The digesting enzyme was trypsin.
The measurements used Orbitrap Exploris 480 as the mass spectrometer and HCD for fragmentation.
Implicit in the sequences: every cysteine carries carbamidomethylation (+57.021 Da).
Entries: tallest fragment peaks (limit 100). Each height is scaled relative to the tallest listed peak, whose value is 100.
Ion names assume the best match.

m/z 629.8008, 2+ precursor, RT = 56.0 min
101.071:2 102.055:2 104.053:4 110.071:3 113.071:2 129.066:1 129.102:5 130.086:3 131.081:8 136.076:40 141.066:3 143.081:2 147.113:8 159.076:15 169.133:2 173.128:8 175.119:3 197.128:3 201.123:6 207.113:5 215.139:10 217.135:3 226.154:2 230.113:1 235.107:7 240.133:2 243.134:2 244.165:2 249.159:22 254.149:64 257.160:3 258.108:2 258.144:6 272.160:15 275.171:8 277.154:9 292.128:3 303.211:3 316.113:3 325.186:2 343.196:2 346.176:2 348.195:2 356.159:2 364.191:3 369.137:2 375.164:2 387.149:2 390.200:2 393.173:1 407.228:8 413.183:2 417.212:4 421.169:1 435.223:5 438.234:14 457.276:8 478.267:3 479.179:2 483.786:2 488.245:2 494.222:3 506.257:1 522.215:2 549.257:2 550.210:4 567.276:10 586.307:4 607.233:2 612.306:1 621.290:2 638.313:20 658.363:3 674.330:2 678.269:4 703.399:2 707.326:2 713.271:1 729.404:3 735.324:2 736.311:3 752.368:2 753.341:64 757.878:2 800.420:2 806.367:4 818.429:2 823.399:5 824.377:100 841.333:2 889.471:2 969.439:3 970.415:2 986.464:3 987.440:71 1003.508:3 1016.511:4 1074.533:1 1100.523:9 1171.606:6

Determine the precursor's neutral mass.
Applying (m/z − 1.00728) × 2 yields 1257.587 Da.

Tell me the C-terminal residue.
K (lysine).

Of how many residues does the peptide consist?
Length: 11 residues.

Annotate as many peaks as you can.
101.071 = Q immonium, 102.055 = E immonium, 129.102 = y1-H2O, 130.086 = y1-NH3, 131.081 = a2, 136.076 = Y immonium, 141.066 = b2-H2O, 147.113 = y1, 159.076 = b2, 173.128 = int(SL-CO), 201.123 = int(SL), 207.113 = int(YA-CO), 235.107 = int(YA), 244.165 = a3, 249.159 = int(LY-CO), 254.149 = b3-H2O, 257.160 = y2-H2O, 258.108 = int(AN[Deamidated]A), 258.144 = y2-NH3, 272.160 = b3, 275.171 = y2, 277.154 = int(LY), 292.128 = int(YQ), 316.113 = int(N[Deamidated]AE), 387.149 = int(AN[Deamidated]AE), 407.228 = a4, 417.212 = b4-H2O, 421.169 = int(EYQ), 435.223 = b4, 438.234 = y3, 478.267 = a5, 479.179 = int(N[Deamidated]AEY), 488.245 = b5-H2O, 494.222 = y8²⁺, 506.257 = b5, 567.276 = y4, 621.290 = b6, 638.313 = y5, 735.324 = y6-H2O, 736.311 = y6-NH3, 753.341 = y6, 806.367 = y7-H2O, 824.377 = y7, 970.415 = y8-NH3, 987.440 = y8, 1100.523 = y9

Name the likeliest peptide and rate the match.
ASLYAN[Deamidated]AEYQK - confident

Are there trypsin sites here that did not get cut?
None were missed.

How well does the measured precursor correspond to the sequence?
Theoretical m/z = 629.8011, thus error = -0.5 ppm.